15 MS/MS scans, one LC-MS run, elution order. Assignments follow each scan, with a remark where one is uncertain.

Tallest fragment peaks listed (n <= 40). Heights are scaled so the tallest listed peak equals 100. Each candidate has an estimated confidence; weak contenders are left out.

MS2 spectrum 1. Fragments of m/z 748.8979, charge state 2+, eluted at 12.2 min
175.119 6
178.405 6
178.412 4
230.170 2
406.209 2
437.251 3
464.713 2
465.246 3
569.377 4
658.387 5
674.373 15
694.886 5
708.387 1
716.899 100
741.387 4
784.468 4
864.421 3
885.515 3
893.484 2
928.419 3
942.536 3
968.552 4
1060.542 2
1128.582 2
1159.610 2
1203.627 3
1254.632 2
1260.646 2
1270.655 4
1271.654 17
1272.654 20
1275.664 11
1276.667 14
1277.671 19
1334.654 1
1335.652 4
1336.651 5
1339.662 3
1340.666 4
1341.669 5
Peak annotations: 175.119 (y1+) | 437.251 (a1+) | 465.246 (b1+) | 569.377 (y5+) | 716.899 (precursor-CH4SO++) | 784.468 (y7+) | 864.421 (b5-CH4SO+) | 885.515 (y8+) | 928.419 (b5+) | 968.552 (y9-CH4SO+) | 1060.542 (b7-CH4SO+) | 1159.610 (b8-CH4SO+)
Call: (tmtpro)-C(cam)M(ox)TNTPVVVR [very likely, 90%]
PTMs: a TMTpro tag on the N-terminus, carbamidomethylation on C1 and oxidation on M2
Precursor mass error: +0.1 ppm
Bond coverage: 5 of 9
From protein: Pyrroline-5-carboxylate reductase 1, mitochondrial (PYCR1, P32322)
Position in protein: 120-129
Precursor neutral mass: 1495.781 Da
Order not fixed by the main ion series: N4-T5, P6-V9

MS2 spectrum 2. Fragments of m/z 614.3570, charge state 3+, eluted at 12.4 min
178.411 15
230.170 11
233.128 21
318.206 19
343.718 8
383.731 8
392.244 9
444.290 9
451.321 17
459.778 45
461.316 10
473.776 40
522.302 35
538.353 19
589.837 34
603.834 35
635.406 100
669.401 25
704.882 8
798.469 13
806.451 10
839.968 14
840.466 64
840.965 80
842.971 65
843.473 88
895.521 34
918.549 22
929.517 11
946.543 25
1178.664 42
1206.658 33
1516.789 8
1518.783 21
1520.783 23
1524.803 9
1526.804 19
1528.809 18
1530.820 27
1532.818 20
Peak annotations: 318.206 (y3++) | 343.718 (b3++) | 383.731 (b4-NH3++) | 392.244 (b4++) | 451.321 (y1+) | 461.316 (b1+) | 473.776 (b5++) | 522.302 (b6++) | 538.353 (y2+) | 603.834 (b7++) | 635.406 (y3+) | 669.401 (b3-NH3+) | 798.469 (y4+) | 895.521 (y5+) | 918.549 (a5+) | 929.517 (b5-NH3+) | 946.543 (b5+) | 1178.664 (a7+) | 1206.658 (b7+)
Call: (tmtpro)-RPQPYPYPSK(tmtpro) [near certain, 99%]
PTMs: a TMTpro tag on the N-terminus and a TMTpro tag on K10
Precursor mass error: -0.0 ppm
Bond coverage: 8 of 9
From protein: Thioredoxin-related transmembrane protein 1 (TMX1, Q9H3N1)
Position in protein: 213-222
Precursor neutral mass: 1840.049 Da
Order not fixed by the main ion series: P2-Q3

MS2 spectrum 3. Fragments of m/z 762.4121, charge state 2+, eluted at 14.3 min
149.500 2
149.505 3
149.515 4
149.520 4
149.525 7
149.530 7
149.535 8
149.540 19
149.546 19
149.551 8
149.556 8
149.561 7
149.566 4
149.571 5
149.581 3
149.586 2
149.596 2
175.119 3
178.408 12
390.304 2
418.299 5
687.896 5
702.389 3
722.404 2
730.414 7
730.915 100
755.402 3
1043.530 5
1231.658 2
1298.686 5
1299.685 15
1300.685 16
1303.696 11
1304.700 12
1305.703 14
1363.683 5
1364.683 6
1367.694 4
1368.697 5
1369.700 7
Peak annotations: 175.119 (y1+) | 390.304 (a1+) | 418.299 (b1+) | 702.389 (y7+) | 730.414 (precursor-CH4SO++)
Call: (tmtpro)-LQM(ox)EGVSVGQR [very likely, 90%]
PTMs: a TMTpro tag on the N-terminus and oxidation on M3
Precursor mass error: -0.1 ppm
Bond coverage: 3 of 10
From protein: Tetratricopeptide repeat protein 38 (TTC38, Q5R3I4)
Position in protein: 302-312
Precursor neutral mass: 1522.810 Da
Order not fixed by the main ion series: Q2-E4, G5-Q10

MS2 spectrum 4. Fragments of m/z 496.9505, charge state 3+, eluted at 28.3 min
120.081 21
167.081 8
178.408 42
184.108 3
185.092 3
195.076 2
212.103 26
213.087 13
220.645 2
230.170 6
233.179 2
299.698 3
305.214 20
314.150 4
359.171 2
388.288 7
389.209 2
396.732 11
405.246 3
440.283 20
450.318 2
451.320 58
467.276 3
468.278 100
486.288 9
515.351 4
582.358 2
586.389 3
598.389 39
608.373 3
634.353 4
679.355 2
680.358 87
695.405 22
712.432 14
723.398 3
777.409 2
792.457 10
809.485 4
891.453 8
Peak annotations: 120.081 (F immonium) | 184.108 (internal PN-CO) | 185.092 (internal PD-CO) | 212.103 (internal PN) | 213.087 (internal PD) | 299.698 (y2++) | 305.214 (whole tag) | 359.171 (internal PNF) | 396.732 (y4-NH3++) | 405.246 (y4++) | 440.283 (a1+) | 451.320 (y1+) | 468.278 (b1+) | 598.389 (y2+) | 680.358 (b3+) | 695.405 (y3-NH3+) | 712.432 (y3+) | 777.409 (b4+) | 792.457 (y4-NH3+) | 809.485 (y4+) | 891.453 (b5+)
Call: (tmtpro)-YPDPNFK(tmtpro) [near certain, 98%]
PTMs: a TMTpro tag on the N-terminus and a TMTpro tag on K7
Precursor mass error: +1.8 ppm
Bond coverage: 5 of 6
From protein: DNA damage-binding protein 2 (DDB2, Q92466)
Position in protein: 356-362
Precursor neutral mass: 1487.830 Da
Order not fixed by the main ion series: P2-D3

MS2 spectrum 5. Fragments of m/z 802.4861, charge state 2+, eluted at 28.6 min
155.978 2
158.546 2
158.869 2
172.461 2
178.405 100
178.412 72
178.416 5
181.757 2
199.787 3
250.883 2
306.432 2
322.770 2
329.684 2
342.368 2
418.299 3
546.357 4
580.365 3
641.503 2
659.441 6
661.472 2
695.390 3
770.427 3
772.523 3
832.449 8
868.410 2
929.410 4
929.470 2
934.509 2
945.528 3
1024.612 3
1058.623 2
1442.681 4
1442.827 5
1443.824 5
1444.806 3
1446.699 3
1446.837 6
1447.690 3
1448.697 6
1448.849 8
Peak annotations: 418.299 (b1+) | 546.357 (b2+) | 580.365 (y2+) | 659.441 (b3+) | 695.390 (y3+) | 772.523 (b4+) | 832.449 (y4+) | 945.528 (y5+) | 1024.612 (b6+) | 1058.623 (y6+)
Call: (tmtpro)-IQLIHDEK(tmtpro) [very likely, 90%]
PTMs: a TMTpro tag on the N-terminus and a TMTpro tag on K8
Precursor mass error: -0.9 ppm
Bond coverage: 6 of 7
From protein: Protein AHNAK2 (AHNAK2, Q8IVF2)
Position in protein: 648-655
Precursor neutral mass: 1602.958 Da
Order not fixed by the main ion series: E7-K8

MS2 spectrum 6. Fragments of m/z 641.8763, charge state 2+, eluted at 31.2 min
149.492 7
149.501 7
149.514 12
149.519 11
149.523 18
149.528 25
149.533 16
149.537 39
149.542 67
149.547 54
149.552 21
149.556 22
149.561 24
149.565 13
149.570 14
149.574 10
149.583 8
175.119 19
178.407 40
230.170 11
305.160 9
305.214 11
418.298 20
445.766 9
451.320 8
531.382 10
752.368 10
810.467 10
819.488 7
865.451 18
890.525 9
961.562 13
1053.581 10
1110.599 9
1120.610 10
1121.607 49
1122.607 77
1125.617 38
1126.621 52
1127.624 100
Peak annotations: 175.119 (y1+) | 305.160 (y2-NH3+) | 305.214 (whole tag) | 418.298 (b1+) | 531.382 (b2+) | 752.368 (y7+) | 819.488 (b5+) | 865.451 (y8+) | 890.525 (b6+) | 961.562 (b7+)
Call: (tmtpro)-LISSNAAFR [very likely, 90%]
PTMs: a TMTpro tag on the N-terminus
Precursor mass error: +1.1 ppm
Bond coverage: 6 of 8
From protein: Rho guanine nucleotide exchange factor 16 (ARHGEF16, Q5VV41)
Position in protein: 391-399
Precursor neutral mass: 1281.738 Da
Order not fixed by the main ion series: S3-N5

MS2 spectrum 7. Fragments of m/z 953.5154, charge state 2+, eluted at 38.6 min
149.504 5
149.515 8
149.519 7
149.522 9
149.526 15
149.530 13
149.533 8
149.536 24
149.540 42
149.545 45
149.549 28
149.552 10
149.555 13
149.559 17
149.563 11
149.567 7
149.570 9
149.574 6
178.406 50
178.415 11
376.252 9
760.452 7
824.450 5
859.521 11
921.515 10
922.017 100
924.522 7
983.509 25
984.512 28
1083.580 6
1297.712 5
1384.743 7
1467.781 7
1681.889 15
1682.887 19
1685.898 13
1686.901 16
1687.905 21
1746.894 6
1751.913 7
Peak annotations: 376.252 (b1+) | 760.452 (b5-CH4SO+) | 824.450 (b5+) | 859.521 (b6-CH4SO+) | 921.515 (precursor-CH4SO++) | 983.509 (y9+) | 984.512 (y9+ iso1)
Call: (tmtpro)-AM(ox)STLVPQGGPVLC(cam)R [toss-up, 60%]
Precursor neutral mass: 1905.016 Da

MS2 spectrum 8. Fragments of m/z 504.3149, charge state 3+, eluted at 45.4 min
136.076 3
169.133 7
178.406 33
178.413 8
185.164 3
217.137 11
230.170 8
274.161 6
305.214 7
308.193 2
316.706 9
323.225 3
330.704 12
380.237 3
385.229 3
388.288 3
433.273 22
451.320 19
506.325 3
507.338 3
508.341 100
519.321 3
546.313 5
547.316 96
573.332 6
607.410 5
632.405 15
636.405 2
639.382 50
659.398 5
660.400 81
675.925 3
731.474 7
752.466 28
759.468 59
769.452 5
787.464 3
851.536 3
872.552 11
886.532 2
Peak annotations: 305.214 (whole tag) | 433.273 (b1+) | 451.320 (y1+) | 508.341 (y2+) | 519.321 (a2+) | 547.316 (b2+) | 632.405 (a3+) | 639.382 (y3+) | 660.400 (b3+) | 731.474 (a4+) | 752.466 (y4+) | 759.468 (b4+) | 851.536 (y5+) | 872.552 (b5+)
Call: (tmtpro)-QNLVIMGK(tmtpro) [near certain, 99%]
PTMs: a TMTpro tag on the N-terminus and a TMTpro tag on K8
Precursor mass error: +2.0 ppm
Bond coverage: 7 of 7
From protein: Dihydrofolate reductase (DHFR, P00374)
Position in protein: 48-55
Precursor neutral mass: 1509.923 Da
Order not fixed by the main ion series: none

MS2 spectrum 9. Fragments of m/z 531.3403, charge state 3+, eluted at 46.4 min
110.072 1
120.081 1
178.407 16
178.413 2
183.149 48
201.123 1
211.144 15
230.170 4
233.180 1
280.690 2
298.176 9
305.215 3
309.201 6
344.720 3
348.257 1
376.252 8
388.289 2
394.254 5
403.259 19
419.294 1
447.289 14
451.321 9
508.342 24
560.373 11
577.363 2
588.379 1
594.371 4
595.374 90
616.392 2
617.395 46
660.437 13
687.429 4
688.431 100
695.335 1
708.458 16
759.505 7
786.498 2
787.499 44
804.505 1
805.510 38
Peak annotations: 183.149 (internal PI-CO) | 201.123 (internal IS) | 211.144 (internal PI) | 298.176 (internal PIS) | 305.215 (whole tag) | 348.257 (a1+) | 376.252 (b1+) | 394.254 (y5-H2O++) | 403.259 (y5++) | 419.294 (a2+) | 447.289 (b2+) | 451.321 (y1+) | 508.342 (y2+) | 560.373 (b3+) | 577.363 (y3-H2O+) | 595.374 (y3+) | 617.395 (b4+) | 660.437 (a5+) | 688.431 (b5+) | 708.458 (y4+) | 759.505 (a6+) | 787.499 (b6+) | 805.510 (y5+)
Call: (tmtpro)-AALGAVPISGK(tmtpro) [near certain, 99%]
PTMs: a TMTpro tag on the N-terminus and a TMTpro tag on K11
Precursor mass error: +2.3 ppm
Bond coverage: 10 of 10
From protein: Tyrosine-protein kinase ABL2 (ABL2, P42684)
Position in protein: 1025-1035
Precursor neutral mass: 1590.999 Da
Order not fixed by the main ion series: none

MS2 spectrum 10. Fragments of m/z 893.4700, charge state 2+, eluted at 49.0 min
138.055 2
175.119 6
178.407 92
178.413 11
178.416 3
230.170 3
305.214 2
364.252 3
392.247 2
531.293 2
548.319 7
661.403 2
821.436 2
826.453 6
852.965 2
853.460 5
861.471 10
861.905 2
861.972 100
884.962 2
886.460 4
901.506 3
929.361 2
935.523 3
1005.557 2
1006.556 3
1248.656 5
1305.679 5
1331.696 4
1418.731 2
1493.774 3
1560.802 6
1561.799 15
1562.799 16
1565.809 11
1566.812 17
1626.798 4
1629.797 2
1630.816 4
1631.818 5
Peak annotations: 175.119 (y1+) | 305.214 (whole tag) | 364.252 (a1+) | 392.247 (b1+) | 531.293 (y4-NH3+) | 548.319 (y4+) | 661.403 (y5+) | 821.436 (y6+) | 861.471 (precursor-CH4SO++) | 884.962 (precursor-NH3++) | 901.506 (b6-CH4SO+) | 1005.557 (y8+)
Call: (tmtpro)-SM(ox)NQAIC(cam)IPLYR [very likely, 90%]
PTMs: a TMTpro tag on the N-terminus, oxidation on M2 and carbamidomethylation on C7
Precursor mass error: +0.9 ppm
Bond coverage: 6 of 11
From protein: Anaphase-promoting complex subunit 4 (ANAPC4, Q9UJX5)
Position in protein: 547-558
Precursor neutral mass: 1784.925 Da
Order not fixed by the main ion series: M2-Q4, A5-I6, P9-Y11

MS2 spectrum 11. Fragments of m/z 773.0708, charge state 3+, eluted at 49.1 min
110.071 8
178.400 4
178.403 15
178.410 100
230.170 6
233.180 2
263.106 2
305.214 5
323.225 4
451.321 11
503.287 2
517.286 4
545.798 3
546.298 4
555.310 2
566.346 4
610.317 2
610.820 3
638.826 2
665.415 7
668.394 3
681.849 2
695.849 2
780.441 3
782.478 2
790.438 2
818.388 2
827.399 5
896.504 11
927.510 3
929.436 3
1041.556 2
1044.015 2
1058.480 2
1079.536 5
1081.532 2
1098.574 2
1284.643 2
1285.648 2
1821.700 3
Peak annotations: 110.071 (H immonium) | 305.214 (whole tag) | 451.321 (y1+) | 517.286 (b6++) | 545.798 (b7++) | 555.310 (b2+) | 566.346 (y2+) | 610.317 (b8++) | 610.820 (b8++ iso1) | 638.826 (b9++) | 665.415 (y3+) | 668.394 (b3+) | 695.849 (b10++) | 780.441 (y4+) | 818.388 (b12-NH3++) | 896.504 (b5+) | 927.510 (y5+) | 1041.556 (y6+) | 1098.574 (y7+) | 1284.643 (y9+) | 1285.648 (y9+ iso1)
Call: (tmtpro)-YSLLDHGEGNFDVDK(tmtpro) [near certain, 99%]
PTMs: a TMTpro tag on the N-terminus and a TMTpro tag on K15
Precursor mass error: +1.0 ppm
Bond coverage: 12 of 14
From protein: Protocadherin Fat 1 (FAT1, Q14517)
Position in protein: 964-978
Precursor neutral mass: 2316.191 Da
Order not fixed by the main ion series: Y1-S2, L4-D5

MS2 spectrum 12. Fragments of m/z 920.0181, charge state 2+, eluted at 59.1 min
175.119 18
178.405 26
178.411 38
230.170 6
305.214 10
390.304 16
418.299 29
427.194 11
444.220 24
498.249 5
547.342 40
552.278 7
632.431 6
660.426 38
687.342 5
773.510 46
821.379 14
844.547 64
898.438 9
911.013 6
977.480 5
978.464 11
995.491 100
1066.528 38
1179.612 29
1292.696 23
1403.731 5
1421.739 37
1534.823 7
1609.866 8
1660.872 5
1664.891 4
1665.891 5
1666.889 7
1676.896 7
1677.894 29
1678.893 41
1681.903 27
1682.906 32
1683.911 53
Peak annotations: 175.119 (y1+) | 305.214 (whole tag) | 390.304 (a1+) | 418.299 (b1+) | 427.194 (y4-NH3+) | 444.220 (y4+) | 498.249 (y10++) | 547.342 (b2+) | 552.278 (internal PPNGSV) | 632.431 (a3+) | 660.426 (b3+) | 687.342 (y7+) | 773.510 (b4+) | 844.547 (b5+) | 898.438 (y9+) | 911.013 (precursor-H2O++) | 977.480 (y10-H2O+) | 978.464 (y10-NH3+) | 995.491 (y10+) | 1066.528 (y11+) | 1179.612 (y12+) | 1292.696 (y13+) | 1403.731 (y14-H2O+) | 1421.739 (y14+)
Call: (tmtpro)-IEILAPPNGSVPGDR [near certain, 99%]
PTMs: a TMTpro tag on the N-terminus
Precursor mass error: -0.3 ppm
Bond coverage: 9 of 14
From protein: Aminoacyl tRNA synthase complex-interacting multifunctional protein 1 (AIMP1, Q12904)
Position in protein: 236-250
Precursor neutral mass: 1838.022 Da
Order not fixed by the main ion series: P7-N8, G9-V11, P12-D14

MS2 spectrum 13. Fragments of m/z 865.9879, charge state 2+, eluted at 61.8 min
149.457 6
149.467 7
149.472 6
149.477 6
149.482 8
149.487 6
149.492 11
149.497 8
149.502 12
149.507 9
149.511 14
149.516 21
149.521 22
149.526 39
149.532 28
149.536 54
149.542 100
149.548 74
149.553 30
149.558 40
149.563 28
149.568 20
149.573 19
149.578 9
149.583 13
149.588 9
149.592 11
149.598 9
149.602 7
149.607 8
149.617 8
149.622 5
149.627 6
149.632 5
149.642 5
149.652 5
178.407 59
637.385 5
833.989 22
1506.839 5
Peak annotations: 637.385 (y3+) | 833.989 (precursor-CH4SO++)
Call: (tmtpro)-M(ox)MGLEVLGEK(tmtpro) [toss-up, 45%]; or (tmtpro)-MM(ox)GLEVLGEK(tmtpro) [long shot, 15%]
Precursor neutral mass: 1729.961 Da

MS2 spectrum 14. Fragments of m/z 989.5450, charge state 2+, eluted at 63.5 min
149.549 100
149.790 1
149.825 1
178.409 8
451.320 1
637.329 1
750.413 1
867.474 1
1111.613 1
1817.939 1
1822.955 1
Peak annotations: 451.320 (y1+) | 637.329 (b3+) | 750.413 (b4+) | 867.474 (y5+) | 1111.613 (b7+)
Call: (tmtpro)-C(cam)TALTFIASEEK(tmtpro) [very likely, 90%]
PTMs: a TMTpro tag on the N-terminus, carbamidomethylation on C1 and a TMTpro tag on K12
Precursor mass error: +0.8 ppm
Bond coverage: 4 of 11
From protein: tRNA (guanine-N(7)-)-methyltransferase non-catalytic subunit WDR4 (WDR4, P57081)
Position in protein: 105-116
Precursor neutral mass: 1977.075 Da
Order not fixed by the main ion series: C1-A3, T5-I7, A8-E11

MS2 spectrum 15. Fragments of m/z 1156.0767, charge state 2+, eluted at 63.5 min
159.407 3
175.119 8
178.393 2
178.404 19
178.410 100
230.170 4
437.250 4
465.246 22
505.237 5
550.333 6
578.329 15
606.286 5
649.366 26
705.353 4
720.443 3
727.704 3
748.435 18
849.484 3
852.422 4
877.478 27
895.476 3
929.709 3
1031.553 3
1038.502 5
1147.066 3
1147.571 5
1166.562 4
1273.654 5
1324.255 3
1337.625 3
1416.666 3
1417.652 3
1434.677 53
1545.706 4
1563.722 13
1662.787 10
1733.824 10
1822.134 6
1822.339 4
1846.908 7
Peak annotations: 175.119 (y1+) | 437.250 (a1+) | 465.246 (b1+) | 505.237 (y5+) | 550.333 (a2+) | 578.329 (b2+) | 606.286 (y6+) | 649.366 (b3+) | 705.353 (y7+) | 720.443 (a4+) | 748.435 (b4+) | 849.484 (a5+) | 852.422 (y8+) | 877.478 (b5+) | 1031.553 (b7+) | 1038.502 (y9+) | 1147.066 (precursor-H2O++) | 1147.571 (precursor-NH3++) | 1166.562 (y10+) | 1273.654 (b9+) | 1337.625 (y12+) | 1416.666 (y13-H2O+) | 1417.652 (y13-NH3+) | 1434.677 (y13+) | 1545.706 (y14-H2O+) | 1563.722 (y14+) | 1662.787 (y15+) | 1733.824 (y16+) | 1846.908 (y17+)
Call: (tmtpro)-C(cam)IAVEPGNQWFVTGSADR [near certain, 99%]
PTMs: a TMTpro tag on the N-terminus and carbamidomethylation on C1
Precursor mass error: +0.0 ppm
Bond coverage: 14 of 17
From protein: Pleiotropic regulator 1 (PLRG1, O43660)
Position in protein: 209-226
Precursor neutral mass: 2310.139 Da
Order not fixed by the main ion series: G14-D17

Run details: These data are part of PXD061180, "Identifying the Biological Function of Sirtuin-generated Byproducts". This sample is of Homo sapiens origin. Sample details: strain: HCT116; material: cell lysate; extract: soluble fraction after 48-58 °C heat gradient; multiplexed treatments: water control, O-acetyl-ADP-ribose, ADP-ribose, nicotinamide, NAD, AMP (1 mM each). Protease for the digest: trypsin. MS instrument: Orbitrap Fusion Lumos | fragmentation: HCD.